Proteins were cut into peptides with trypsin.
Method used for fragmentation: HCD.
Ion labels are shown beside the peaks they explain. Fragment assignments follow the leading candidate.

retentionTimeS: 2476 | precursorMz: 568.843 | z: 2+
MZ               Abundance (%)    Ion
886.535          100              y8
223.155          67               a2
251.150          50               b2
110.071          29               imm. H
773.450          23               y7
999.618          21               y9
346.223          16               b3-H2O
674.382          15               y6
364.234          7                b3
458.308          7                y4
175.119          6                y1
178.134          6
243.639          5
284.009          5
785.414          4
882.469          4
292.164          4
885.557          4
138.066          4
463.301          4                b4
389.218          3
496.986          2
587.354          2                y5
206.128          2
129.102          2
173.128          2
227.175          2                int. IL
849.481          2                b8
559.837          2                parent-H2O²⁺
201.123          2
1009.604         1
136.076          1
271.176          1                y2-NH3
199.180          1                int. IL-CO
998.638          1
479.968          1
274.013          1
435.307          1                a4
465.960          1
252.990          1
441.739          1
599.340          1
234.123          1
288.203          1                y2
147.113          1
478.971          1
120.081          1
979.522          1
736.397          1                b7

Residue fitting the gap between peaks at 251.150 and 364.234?
The interval measures 113.084 and matches leucine or isoleucine (L/I), residue mass 113.084.

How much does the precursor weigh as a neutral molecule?
(m/z − 1.00728) × 2 = 1135.671 Da.

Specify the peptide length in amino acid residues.
Peptide length = 10 residues.

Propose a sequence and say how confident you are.
HILVSQ(+0.98)GLIR
Certainty: high, 99%
Other candidates: n/a

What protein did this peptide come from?
E3 ubiquitin-protein ligase UBR4 (UBR4, Q5T4S7), residues 3898 to 3907.